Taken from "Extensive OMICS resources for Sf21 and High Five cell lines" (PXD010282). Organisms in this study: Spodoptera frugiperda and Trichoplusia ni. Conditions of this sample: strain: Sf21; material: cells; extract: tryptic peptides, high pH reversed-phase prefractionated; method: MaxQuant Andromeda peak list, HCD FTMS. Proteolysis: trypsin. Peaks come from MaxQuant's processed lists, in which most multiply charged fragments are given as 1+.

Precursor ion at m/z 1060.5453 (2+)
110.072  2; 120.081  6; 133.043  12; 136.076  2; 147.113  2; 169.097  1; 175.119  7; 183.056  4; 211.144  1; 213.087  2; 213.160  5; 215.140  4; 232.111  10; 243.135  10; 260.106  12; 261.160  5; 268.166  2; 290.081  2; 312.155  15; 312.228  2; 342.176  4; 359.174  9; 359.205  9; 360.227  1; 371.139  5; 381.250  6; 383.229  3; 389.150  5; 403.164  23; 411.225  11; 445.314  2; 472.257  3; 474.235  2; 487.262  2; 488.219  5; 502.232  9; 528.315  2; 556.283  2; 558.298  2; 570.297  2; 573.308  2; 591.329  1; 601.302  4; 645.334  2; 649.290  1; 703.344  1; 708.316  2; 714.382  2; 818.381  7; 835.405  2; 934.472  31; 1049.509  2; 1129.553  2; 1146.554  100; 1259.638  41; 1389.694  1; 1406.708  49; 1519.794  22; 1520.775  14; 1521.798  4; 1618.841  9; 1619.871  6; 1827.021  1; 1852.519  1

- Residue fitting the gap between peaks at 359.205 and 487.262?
  For a gap of 128.057, the match is glutamine (Q), with residue mass 128.059.

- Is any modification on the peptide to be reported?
  Yes, the peptide carries carbamidomethylation on C3 and oxidation to kynurenine on W12.

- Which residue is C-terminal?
  Arginine (R)

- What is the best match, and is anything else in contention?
  LEC[Carbamidomethyl]VVLFLPDVW[Trp->Kynurenin]SAQPSR [90%]

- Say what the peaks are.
  F immonium = 120.081, C(cam) immonium = 133.043, y1 = 175.119, internal LP = 211.144, internal PD = 213.087, internal VL = 213.160, a2 = 215.140, internal C[Carbamidomethyl]V-CO = 232.111, b2 = 243.135, internal C[Carbamidomethyl]V = 260.106, internal LF = 261.160, internal EC[Carbamidomethyl] = 290.081, internal PDV = 312.155, internal VVL = 312.228, y3-NH3 = 342.176, internal C[Carbamidomethyl]VV = 359.174, y3 = 359.205, internal VLF = 360.227, internal EC[Carbamidomethyl]V-H2O = 371.139, internal EC[Carbamidomethyl]V = 389.150, b3 = 403.164, internal C[Carbamidomethyl]VVL = 472.257, a4 = 474.235, y4 = 487.262, internal EC[Carbamidomethyl]VV = 488.219, b4 = 502.232, y5 = 558.298, a5 = 573.308, b5 = 601.302, y6 = 645.334, b6 = 714.382, y7-NH3 = 818.381, y7 = 835.405, y8 = 934.472, y9 = 1049.509, y10 = 1146.554, y11 = 1259.638, y12-NH3 = 1389.694, y12 = 1406.708, y13 = 1519.794, y13 isotope = 1520.775, y13 2nd isotope = 1521.798, y14 = 1618.841, y14 isotope = 1619.871